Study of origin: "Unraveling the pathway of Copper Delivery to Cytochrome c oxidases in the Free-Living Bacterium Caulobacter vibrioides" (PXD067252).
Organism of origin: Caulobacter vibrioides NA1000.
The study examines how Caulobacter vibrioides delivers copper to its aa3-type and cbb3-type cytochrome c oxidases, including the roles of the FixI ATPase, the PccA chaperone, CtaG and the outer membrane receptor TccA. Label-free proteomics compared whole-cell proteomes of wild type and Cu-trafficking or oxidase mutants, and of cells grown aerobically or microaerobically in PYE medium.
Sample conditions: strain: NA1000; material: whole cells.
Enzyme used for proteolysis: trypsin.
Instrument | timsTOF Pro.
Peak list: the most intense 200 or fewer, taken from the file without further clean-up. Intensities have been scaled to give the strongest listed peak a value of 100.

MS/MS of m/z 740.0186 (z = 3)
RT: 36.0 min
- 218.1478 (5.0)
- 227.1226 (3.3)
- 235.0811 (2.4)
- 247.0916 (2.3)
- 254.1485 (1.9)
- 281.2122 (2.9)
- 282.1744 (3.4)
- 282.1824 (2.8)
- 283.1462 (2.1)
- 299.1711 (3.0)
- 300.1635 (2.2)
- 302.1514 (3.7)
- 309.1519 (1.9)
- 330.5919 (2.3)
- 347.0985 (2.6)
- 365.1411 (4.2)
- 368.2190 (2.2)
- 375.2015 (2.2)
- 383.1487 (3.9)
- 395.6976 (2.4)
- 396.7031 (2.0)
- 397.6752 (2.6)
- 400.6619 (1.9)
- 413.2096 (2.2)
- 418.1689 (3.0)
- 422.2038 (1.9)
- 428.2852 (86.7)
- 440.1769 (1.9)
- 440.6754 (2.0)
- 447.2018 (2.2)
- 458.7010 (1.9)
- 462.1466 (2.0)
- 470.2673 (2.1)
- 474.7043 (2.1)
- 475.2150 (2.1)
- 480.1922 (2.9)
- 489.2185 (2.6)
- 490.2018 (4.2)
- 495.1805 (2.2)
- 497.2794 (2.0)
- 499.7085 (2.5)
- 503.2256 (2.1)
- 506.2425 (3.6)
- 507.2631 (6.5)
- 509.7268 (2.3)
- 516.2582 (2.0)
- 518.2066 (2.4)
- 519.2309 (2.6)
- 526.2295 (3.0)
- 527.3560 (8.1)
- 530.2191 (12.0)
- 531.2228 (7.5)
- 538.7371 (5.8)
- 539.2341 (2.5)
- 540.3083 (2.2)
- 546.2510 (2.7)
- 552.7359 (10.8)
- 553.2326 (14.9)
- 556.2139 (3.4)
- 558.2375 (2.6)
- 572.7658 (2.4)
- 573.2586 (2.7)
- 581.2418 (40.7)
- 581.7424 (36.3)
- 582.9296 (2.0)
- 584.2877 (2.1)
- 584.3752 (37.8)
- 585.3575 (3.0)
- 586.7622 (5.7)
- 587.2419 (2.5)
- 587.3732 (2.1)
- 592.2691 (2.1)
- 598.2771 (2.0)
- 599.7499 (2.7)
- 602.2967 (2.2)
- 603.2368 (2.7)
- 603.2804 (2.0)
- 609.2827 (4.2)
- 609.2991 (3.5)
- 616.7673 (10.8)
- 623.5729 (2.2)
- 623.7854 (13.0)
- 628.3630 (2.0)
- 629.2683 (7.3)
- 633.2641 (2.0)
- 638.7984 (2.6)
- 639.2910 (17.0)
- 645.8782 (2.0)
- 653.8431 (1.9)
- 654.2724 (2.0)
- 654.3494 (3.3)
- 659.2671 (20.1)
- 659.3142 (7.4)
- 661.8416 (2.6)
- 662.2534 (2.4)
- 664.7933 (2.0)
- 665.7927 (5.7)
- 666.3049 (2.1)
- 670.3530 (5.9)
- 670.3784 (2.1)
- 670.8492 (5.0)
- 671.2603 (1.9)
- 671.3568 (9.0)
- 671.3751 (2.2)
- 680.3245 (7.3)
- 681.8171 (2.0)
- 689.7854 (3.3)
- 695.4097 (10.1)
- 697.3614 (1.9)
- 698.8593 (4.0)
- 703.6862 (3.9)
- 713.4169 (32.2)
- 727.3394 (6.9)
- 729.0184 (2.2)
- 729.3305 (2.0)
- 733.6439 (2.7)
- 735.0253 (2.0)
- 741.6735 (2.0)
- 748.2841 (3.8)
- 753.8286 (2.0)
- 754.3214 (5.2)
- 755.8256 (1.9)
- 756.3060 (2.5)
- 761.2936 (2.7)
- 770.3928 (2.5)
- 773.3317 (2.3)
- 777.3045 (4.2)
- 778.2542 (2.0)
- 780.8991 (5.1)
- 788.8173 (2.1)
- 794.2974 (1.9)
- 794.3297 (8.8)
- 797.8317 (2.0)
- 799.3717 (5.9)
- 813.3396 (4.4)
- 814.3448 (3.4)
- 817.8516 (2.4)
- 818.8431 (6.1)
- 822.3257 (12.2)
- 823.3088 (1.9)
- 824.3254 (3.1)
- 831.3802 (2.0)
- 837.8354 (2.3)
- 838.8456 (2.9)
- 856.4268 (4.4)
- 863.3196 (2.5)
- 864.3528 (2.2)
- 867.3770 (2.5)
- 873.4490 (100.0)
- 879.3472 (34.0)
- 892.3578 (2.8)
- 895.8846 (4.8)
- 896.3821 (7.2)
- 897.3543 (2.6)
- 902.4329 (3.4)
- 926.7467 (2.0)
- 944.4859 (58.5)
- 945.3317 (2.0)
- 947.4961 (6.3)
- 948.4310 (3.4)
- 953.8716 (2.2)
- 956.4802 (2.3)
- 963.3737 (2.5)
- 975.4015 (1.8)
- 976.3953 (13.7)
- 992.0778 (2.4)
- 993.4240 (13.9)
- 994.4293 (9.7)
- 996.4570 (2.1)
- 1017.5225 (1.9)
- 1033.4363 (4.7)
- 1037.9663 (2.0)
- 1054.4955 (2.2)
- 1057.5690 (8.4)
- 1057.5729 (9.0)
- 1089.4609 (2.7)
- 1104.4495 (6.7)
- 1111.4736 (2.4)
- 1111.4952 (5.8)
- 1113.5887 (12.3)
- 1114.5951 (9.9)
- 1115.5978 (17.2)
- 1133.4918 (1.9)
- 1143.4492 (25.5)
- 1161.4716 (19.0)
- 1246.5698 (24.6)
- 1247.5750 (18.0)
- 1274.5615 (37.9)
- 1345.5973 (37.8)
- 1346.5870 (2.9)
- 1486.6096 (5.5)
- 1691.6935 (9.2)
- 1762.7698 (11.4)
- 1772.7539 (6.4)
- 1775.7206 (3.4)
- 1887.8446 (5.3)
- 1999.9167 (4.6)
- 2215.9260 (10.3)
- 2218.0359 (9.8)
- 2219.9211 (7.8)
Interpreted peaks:
y2 +AK: 218.1478
y4 +PL: 428.2852
y5 +V: 527.3560
y6 +G: 584.3752
y7 +E: 713.4169
y8 +C(+57.02): 873.4490
y9 +A: 944.4859
y10 +L: 1057.5729
y13++ +PQG: 670.3530
y14++ +G: 698.8593
b3 +MNH: 383.1487
b4 +F: 530.2191
b5 +E: 659.2671
b6 +Y: 822.3257
b7 +G: 879.3472
b7++: 440.1769
b8 +P: 976.3953
b9 +Q: 1104.4495
b9++: 552.7359
b10 +G: 1161.4716
b10++: 581.2418
b11 +L: 1274.5615
b12 +A: 1345.5973
b14++ +C(+57.02)E: 817.8516
b15 +G: 1691.6935
b16++ +V: 895.8846
b17 +P: 1887.8446
y7-H2O: 695.4097
y8-NH3: 856.4268
y13-NH3++: 661.8416
b3-H2O: 365.1411
b8-NH3++: 480.1922
b10-H2O: 1143.4492
b11-NH3++: 629.2683
b12-NH3++: 664.7933
b15-NH3++: 837.8354
b16-H2O: 1772.7539
a6: 794.3297
a11: 1246.5698
prec: 2218.0359
internal GVP: 254.1485
internal PLA: 282.1824
internal QGL: 299.1711
internal C(+57.02)EG: 347.0985
b7++ isotope: 440.6754
b4 isotope: 531.2228
b10++ isotope: 581.7424
y13++ isotope: 670.8492
b16++ isotope: 896.3821
a11 isotope: 1247.5750
Sequences that fit:
* MNHFEYGPQGLAC(+57.02)EGVPLAK [0.99]
Modified residues: carbamidomethylation on C13 | Formula: C98H148N26O29S2 | Mass error: -0.3 ppm | Bond coverage: 16 of 19 | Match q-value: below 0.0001 | Protein: Diaminopimelate decarboxylase (lysA, A0A0H3C9G7) | Protein's organism: Caulobacter vibrioides | Measured neutral mass: 2217.034 Da | Residues whose order the peaks leave open: M1-H3, A19-K20